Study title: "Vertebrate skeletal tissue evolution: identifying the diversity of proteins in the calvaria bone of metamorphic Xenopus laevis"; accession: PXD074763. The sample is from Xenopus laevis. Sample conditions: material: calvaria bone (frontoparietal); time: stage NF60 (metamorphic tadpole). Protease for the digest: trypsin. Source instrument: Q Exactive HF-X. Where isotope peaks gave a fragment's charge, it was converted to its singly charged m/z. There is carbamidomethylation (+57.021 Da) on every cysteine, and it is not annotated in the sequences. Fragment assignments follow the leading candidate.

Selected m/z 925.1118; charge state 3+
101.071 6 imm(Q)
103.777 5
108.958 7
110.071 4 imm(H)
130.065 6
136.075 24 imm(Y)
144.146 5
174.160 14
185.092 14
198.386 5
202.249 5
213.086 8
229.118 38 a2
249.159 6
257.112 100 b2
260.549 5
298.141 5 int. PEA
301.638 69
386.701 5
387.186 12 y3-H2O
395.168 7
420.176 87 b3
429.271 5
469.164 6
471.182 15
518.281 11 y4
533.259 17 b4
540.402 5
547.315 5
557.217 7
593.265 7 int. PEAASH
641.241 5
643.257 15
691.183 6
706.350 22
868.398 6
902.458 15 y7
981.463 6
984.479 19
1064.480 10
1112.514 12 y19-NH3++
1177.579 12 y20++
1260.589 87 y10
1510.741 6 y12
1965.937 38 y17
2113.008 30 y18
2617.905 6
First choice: [+26.0157]-TEYIQFPEAASHLPTCPWTIEEK
Est. probability: 0.35
Alternative assignments: nothing close
Precursor neutral mass: 2772.314 Da